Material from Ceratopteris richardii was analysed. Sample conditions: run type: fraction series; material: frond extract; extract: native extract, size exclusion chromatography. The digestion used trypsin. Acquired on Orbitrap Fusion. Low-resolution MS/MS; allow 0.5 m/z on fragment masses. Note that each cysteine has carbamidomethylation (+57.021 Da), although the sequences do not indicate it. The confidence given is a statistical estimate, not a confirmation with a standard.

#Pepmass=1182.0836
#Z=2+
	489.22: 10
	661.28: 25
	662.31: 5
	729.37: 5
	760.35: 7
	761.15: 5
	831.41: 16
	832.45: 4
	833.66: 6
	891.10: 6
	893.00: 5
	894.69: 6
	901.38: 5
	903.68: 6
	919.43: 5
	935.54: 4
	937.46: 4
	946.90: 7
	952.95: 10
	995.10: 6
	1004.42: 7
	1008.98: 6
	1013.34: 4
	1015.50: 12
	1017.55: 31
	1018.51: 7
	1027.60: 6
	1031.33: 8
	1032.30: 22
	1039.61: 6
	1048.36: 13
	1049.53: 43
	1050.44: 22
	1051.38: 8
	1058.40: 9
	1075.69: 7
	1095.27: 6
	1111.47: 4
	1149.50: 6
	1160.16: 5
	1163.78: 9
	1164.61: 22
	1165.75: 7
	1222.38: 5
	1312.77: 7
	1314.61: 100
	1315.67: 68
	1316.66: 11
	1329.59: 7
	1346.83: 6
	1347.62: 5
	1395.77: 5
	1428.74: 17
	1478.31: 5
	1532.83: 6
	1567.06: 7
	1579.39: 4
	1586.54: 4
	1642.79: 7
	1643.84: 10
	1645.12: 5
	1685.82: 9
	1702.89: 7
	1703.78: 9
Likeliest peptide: VNEYSQTNIPSIWAVGDVTNR (prob. 0.90)
Chemical formula: C103H159N29O35; Calculated monoisotopic mass: 2362.1553 Da; Precursor mass error: -1.1 ppm; Cleavages seen: 8 of 20; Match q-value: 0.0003; Observed mass: 2362.153 Da
Annotated peaks:
- 489.22: y4
- 661.28: y6
- 760.35: y7
- 831.41: y8
- 1017.55: y9
- 1314.61: y12
- 1642.79: y15
- 1075.69: y19++
- 1049.53: b9
- 1532.83: b13
- 1702.89: b15
- 919.43: b8-NH3
- 1031.33: b9-H2O
- 1032.30: b9-NH3
- 1329.59: b12-NH3
- 1685.82: b15-NH3
- 662.31: y6 isotope
- 832.45: y8 isotope
- 1018.51: y9 isotope
- 1050.44: b9 isotope
- 1315.67: y12 isotope
- 1703.78: b15 isotope